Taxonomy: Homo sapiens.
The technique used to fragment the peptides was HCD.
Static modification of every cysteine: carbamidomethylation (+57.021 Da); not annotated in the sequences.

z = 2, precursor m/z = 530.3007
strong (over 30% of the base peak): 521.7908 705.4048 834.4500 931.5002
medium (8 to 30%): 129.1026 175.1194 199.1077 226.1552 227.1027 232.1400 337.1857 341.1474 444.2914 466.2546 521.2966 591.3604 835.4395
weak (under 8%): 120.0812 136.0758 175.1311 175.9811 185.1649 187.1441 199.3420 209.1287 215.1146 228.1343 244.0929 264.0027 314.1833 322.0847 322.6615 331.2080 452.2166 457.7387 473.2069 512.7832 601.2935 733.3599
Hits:
1) KPENFLVGR 0.99
Monoisotopic mass: 1058.5873 Da; Precursor mass error: -0.4 ppm; Taxon: Homo sapiens; Order taken from the database: none
Annotation:
* 175.1194 = y1
* 232.1400 = y2
* 331.2080 = y3
* 444.2914 = y4
* 591.3604 = y5
* 705.4048 = y6
* 834.4500 = y7
* 931.5002 = y8
* 466.2546 = y8++
* 226.1552 = b2
* 215.1146 = y2-NH3
* 314.1833 = y3-NH3
* 457.7387 = y8-NH3++
* 209.1287 = b2-NH3
* 337.1857 = b3-H2O
* 452.2166 = b4-NH3
* 521.2966 = parent-H2O++
* 521.7908 = parent-NH3++
* 199.1077 = PE-CO internal
* 227.1027 = PE internal
* 244.0929 = EN internal
* 341.1474 = PEN internal
* 120.0812 = imm F